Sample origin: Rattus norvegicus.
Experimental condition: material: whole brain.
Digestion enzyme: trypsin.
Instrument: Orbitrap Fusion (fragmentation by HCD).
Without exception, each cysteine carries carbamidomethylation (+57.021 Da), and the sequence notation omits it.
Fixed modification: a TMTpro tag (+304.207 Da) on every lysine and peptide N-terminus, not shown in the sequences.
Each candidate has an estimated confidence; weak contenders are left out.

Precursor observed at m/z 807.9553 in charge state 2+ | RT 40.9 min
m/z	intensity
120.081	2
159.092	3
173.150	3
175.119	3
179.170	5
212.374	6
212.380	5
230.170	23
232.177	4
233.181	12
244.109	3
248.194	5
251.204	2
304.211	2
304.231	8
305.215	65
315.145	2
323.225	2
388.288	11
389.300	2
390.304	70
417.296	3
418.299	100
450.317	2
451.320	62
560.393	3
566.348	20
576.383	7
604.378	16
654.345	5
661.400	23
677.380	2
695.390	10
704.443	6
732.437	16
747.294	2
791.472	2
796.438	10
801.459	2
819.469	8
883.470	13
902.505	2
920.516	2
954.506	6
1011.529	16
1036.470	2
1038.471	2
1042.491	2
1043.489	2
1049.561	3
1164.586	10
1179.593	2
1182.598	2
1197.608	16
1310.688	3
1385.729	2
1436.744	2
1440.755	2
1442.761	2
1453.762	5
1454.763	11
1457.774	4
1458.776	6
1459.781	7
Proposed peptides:
  IWGASTEDK - very high
Modifications: only the fixed ones; Calculated monoisotopic mass: 1613.8910 Da; Mass error: +3.1 ppm; Intensity explained: 75%; Backbone bonds with an ion: 8 of 8; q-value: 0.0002; Observed mass: 1613.896 Da
Identified fragments: {"451.320": "y1", "566.348": "y2", "695.390": "y3", "796.438": "y4", "883.470": "y5", "954.506": "y6", "1011.529": "y7", "1197.608": "y8", "418.299": "b1", "604.378": "b2", "661.400": "b3", "732.437": "b4", "819.469": "b5", "920.516": "b6", "1049.561": "b7", "1164.586": "b8", "677.380": "y3-18", "1179.593": "y8-18", "801.459": "b5-18", "902.505": "b6-18", "390.304": "a1", "576.383": "a2", "704.443": "a4", "791.472": "a5", "244.109": "internal WG", "315.145": "internal WGA", "159.092": "W immonium", "305.215": "tag ion"}